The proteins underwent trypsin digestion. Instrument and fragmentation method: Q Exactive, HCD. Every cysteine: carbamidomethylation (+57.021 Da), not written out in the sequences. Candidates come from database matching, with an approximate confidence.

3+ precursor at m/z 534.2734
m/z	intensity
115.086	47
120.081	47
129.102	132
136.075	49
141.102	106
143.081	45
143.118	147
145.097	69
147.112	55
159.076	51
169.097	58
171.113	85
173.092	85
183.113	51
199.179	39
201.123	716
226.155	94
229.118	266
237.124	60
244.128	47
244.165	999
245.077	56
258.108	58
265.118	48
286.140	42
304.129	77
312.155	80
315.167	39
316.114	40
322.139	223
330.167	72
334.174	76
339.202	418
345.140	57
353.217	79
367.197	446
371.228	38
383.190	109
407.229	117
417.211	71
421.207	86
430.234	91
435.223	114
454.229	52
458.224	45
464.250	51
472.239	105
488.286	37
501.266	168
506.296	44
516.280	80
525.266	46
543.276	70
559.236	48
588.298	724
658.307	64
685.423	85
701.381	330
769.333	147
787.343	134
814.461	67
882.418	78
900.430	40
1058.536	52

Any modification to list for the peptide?
No modifications to list.

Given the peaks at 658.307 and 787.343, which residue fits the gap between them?
Taking the difference yields 129.036, in agreement with glutamate (E), residue mass 129.043.

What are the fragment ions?
147.112 y1 +K, 244.165 y2 +P, 501.266 y5 +AAD, 588.298 y6 +S, 701.381 y7 +L, 814.461 y8 +L, 1058.536 y10 +DE, 229.118 b2 +DL, 330.167 b3 +T, 472.239 b5 +AA, 543.276 b6 +A, 658.307 b7 +D, 787.343 b8 +E, 900.430 b9 +L, 129.102 y1-H2O, 226.155 y2-H2O, 286.140 y6-NH3²⁺, 312.155 b3-H2O, 383.190 b4-H2O, 454.229 b5-H2O, 525.266 b6-H2O, 769.333 b8-H2O, 882.418 b9-H2O, 201.123 a2, 115.086 int. AA-CO, 143.081 int. AA, 145.097 int. TA-CO, 159.076 int. SA, 173.092 int. TA, 244.128 int. TAA, 245.077 int. DE, 258.108 int. AAD, 315.167 int. TAAA, 316.114 int. ADE, 345.140 int. SAAD

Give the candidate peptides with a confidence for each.
#1 DLTAAADELLSAADPK	very high

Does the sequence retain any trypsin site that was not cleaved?
Zero missed sites.

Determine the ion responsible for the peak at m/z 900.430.
The peak at m/z 900.430 is assigned to b9, which represents the first 9 residues (DLTAAADEL), charge 1+.

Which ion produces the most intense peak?
m/z 244.165, ion y2, the last 2 residues (PK), charge 1+.